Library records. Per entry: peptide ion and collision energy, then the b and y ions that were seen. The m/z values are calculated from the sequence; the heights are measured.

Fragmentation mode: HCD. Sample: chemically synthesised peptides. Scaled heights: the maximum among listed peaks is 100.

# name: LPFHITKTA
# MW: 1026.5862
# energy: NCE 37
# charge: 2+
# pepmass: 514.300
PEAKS
191.103|100 "y(2)"
211.144|53 "b(2)"
319.198|25 "y(3)"
335.698|64 "y(6)²⁺"
358.213|11 "b(3)"
409.232|19 "y(7)²⁺"
420.245|36 "y(4)"
457.758|60 "y(8)²⁺"
469.777|9 "b(8)²⁺"
495.271|87 "b(4)"
533.329|30 "y(5)"
608.355|20 "b(5)"
670.388|61 "y(6)"
709.403|10 "b(6)"
817.457|31 "y(7)"
837.498|13 "b(7)"
914.509|20 "y(8)"
//

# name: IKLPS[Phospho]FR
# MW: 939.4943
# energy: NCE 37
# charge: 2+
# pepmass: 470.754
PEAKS
175.119|100 "y(1)"
242.186|68 "b(2)"
293.623|11 "y(4)²⁺"
322.187|52 "y(2)"
355.270|51 "b(3)"
489.186|7 "y(3)"
586.238|7 "y(4)"
699.323|5 "y(5)"
827.418|3 "y(6)"
//

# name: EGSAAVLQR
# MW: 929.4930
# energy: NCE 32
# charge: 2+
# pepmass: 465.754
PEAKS
175.119|40 "y(1)"
187.071|6 "b(2)"
258.169|2 "y(4)²⁺"
274.103|7 "b(3)"
303.178|23 "y(2)"
416.262|81 "y(3)"
515.330|87 "y(4)"
586.367|100 "y(5)"
657.404|27 "y(6)"
744.436|19 "y(7)"
801.458|10 "y(8)"
//

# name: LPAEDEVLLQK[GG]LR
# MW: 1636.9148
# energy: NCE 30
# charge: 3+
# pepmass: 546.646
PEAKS
175.119|9 "y(1)"
211.144|4 "b(2)"
265.674|2 "y(3)²⁺"
288.203|19 "y(2)"
329.703|5 "y(4)²⁺"
386.245|17 "y(5)²⁺"
411.224|3 "b(4)"
442.787|4 "y(6)²⁺"
526.251|5 "b(5)"
530.341|43 "y(3)"
655.293|24 "b(6)"
658.399|100 "y(4)"
754.362|69 "b(7)"
762.923|16 "y(12)²⁺"
771.484|65 "y(5)"
867.446|33 "b(8)"
884.568|20 "y(6)"
980.530|3 "b(9)"
983.636|3 "y(7)"
1108.589|1 "b(10)"
1227.706|2 "y(9)"
//

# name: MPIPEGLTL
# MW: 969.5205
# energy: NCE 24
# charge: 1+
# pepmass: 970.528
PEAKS
342.185|3 "b(3)"
403.255|1 "y(4)"
568.280|6 "b(5)"
625.301|4 "b(6)"
629.350|100 "y(6)"
738.385|21 "b(7)"
742.435|8 "y(7)"
839.433|16 "b(8)"
//

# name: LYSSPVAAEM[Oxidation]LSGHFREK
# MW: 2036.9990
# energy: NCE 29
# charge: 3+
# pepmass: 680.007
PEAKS
147.113|13 "y(1)"
277.155|32 "b(2)"
364.187|6 "b(3)"
579.325|6 "y(4)"
625.303|2 "y(10)²⁺"
660.822|4 "y(11)²⁺"
696.340|15 "y(12)²⁺"
716.384|2 "y(5)"
730.348|6 "b(14)²⁺"
745.875|9 "y(13)²⁺"
773.405|6 "y(6)"
794.401|68 "y(14)²⁺"
837.917|21 "y(15)²⁺"
860.437|11 "y(7)"
881.433|89 "y(16)²⁺"
881.933|100 "b(16)²⁺"
918.457|4 "b(9)"
962.965|19 "y(17)²⁺"
973.521|4 "y(8)"
1320.636|4 "y(11)"
1391.674|4 "y(12)"
//

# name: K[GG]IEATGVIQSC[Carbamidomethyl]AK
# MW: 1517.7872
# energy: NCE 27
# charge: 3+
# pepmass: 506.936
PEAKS
147.113|4 "y(1)"
218.150|5 "y(2)"
297.139|6 "y(5)²⁺"
329.182|2 "b(5)²⁺"
353.681|29 "y(6)²⁺"
356.229|3 "b(2)"
357.693|1 "b(6)²⁺"
378.181|9 "y(3)"
407.227|3 "b(7)²⁺"
465.213|56 "y(4)"
482.250|1 "y(9)²⁺"
485.272|4 "b(3)"
556.309|6 "b(4)"
571.314|2 "b(10)²⁺"
593.271|100 "y(5)"
657.357|7 "b(5)"
706.355|79 "y(6)"
714.378|81 "b(6)"
805.424|4 "y(7)"
813.446|86 "b(7)"
862.445|7 "y(8)"
926.531|8 "b(8)"
//

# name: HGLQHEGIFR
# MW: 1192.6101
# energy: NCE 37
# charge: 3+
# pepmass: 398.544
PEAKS
175.119|94 "y(1)"
195.088|75 "b(2)"
287.148|13 "b(5)²⁺"
308.172|55 "b(3)"
311.171|3 "y(5)²⁺"
322.187|28 "y(2)"
351.670|5 "b(6)²⁺"
379.701|8 "y(6)²⁺"
380.180|7 "b(7)²⁺"
436.230|74 "b(4)"
492.293|100 "y(4)"
573.289|6 "b(5)"
621.336|59 "y(5)"
758.394|16 "y(6)"
886.453|2 "y(7)"
//

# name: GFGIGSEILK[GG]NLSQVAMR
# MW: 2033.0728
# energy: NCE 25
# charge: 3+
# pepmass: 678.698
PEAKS
175.119|7 "y(1)"
205.097|16 "b(2)"
262.119|22 "b(3)"
306.159|6 "y(2)"
375.203|12 "b(4)"
377.197|12 "y(3)"
432.224|3 "b(5)"
476.265|12 "y(4)"
580.814|14 "y(9)²⁺"
604.324|16 "y(5)"
615.828|4 "b(11)²⁺"
637.356|12 "y(10)²⁺"
672.370|8 "b(12)²⁺"
691.356|51 "y(6)"
693.898|7 "y(11)²⁺"
758.419|4 "y(12)²⁺"
761.383|4 "b(8)"
779.915|2 "b(14)²⁺"
801.935|15 "y(13)²⁺"
804.440|11 "y(7)"
830.446|100 "y(14)²⁺"
874.467|6 "b(9)"
886.988|9 "y(15)²⁺"
915.499|65 "y(16)²⁺"
918.483|19 "y(8)"
1116.605|3 "b(10)"
1160.620|5 "y(9)"
1273.704|2 "y(10)"
//